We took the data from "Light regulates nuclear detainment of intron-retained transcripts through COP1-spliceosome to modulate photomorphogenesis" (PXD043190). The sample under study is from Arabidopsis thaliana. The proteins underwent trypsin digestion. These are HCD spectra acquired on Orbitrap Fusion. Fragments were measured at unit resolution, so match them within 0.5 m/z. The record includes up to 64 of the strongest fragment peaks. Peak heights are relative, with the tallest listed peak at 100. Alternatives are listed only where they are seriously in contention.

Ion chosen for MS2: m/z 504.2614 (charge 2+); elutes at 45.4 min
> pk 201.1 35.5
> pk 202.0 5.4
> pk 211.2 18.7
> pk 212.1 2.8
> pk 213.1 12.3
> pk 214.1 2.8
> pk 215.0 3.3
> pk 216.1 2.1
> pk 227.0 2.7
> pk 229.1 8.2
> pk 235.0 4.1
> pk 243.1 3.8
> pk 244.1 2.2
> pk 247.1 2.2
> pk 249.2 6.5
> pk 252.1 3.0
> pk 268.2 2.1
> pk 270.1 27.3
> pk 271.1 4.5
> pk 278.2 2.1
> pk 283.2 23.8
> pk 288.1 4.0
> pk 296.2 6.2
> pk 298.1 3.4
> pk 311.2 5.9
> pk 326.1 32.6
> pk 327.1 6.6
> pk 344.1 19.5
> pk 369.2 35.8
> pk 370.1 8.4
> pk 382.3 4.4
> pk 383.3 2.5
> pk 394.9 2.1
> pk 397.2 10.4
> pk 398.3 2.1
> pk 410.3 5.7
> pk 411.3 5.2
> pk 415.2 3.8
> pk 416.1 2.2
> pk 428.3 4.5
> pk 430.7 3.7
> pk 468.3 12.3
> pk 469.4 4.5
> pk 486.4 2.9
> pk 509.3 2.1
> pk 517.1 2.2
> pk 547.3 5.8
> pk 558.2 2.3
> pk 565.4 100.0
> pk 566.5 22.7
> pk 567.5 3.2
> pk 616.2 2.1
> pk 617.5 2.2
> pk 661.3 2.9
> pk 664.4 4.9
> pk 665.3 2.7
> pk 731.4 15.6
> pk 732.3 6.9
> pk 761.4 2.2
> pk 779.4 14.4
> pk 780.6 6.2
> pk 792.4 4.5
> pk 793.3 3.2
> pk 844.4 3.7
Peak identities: y6+ = 565.4, y4+ = 369.2, a2+ = 201.1, b3-H2O+ = 326.1, y3+ = 270.1, y6++ = 283.2, y6+ M+1 = 566.5, b3+ = 344.1, b2-H2O+ = 211.2, y8+ = 779.4, y2+ = 213.1, y5+ = 468.3, y4+ M+1 = 370.1, b2+ = 229.1, y8+ M+1 = 780.6, y7+ = 664.4, y5+ M+1 = 469.4, a4+ = 415.2, y3-H2O+ = 252.1, y7+ M+1 = 665.3, y8-H2O+ = 761.4
Peptide matches:
- EVDVPVVGGH, probability 99%
Mods: none; Chemical formula: C44H70N12O15; Monoisotopic mass: 1006.5084 Da; Observed mass: 1006.508 Da; Specificity: one end was not made by the enzyme